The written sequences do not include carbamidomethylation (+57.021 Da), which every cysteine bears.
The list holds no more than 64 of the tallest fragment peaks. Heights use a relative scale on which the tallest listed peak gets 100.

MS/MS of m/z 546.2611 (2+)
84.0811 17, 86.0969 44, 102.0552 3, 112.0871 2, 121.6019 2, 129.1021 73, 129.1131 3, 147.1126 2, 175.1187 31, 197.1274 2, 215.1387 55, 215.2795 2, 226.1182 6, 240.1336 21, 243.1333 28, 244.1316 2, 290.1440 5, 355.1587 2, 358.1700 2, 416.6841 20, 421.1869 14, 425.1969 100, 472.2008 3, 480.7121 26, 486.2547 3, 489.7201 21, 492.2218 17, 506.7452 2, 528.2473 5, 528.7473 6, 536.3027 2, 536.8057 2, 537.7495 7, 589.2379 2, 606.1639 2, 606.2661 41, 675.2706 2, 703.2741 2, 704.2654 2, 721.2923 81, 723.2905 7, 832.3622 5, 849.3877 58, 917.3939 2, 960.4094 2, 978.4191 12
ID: LEKDNAMDR - 99%
Mods: none
Molecular formula: C43H74N14O17S
Calculated mass: 1090.5077 Da
Mass error: -0.1 ppm
Intensity explained: 79%
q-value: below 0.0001
Observed mass: 1090.508 Da
Annotated peaks: y1 at 175.12 | y2 at 290.14 | y3 at 421.19 | y4 at 492.22 | y5 at 606.27 | y6 at 721.29 | y7 at 849.39 | y7²⁺ at 425.20 | y8²⁺ at 489.72 | b2 at 243.13 | b4 at 486.25 | b8 at 917.39 | y5-NH3 at 589.24 | y6-H2O at 703.27 | y6-NH3 at 704.27 | y7-NH3 at 832.36 | y7-NH3²⁺ at 416.68 | y8-H2O at 960.41 | y8-H2O²⁺ at 480.71 | a2 at 215.14 | p-NH3²⁺ at 537.75 | int KDN at 358.17 | immonium K-NH3 at 84.08 | immonium L/I at 86.10 | immonium E at 102.06 | immonium R-NH3 at 112.09 | immonium R at 129.11

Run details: The sample comes from Nasonia vitripennis. enzyme=trypsin. Spectrometer: Q Exactive HF.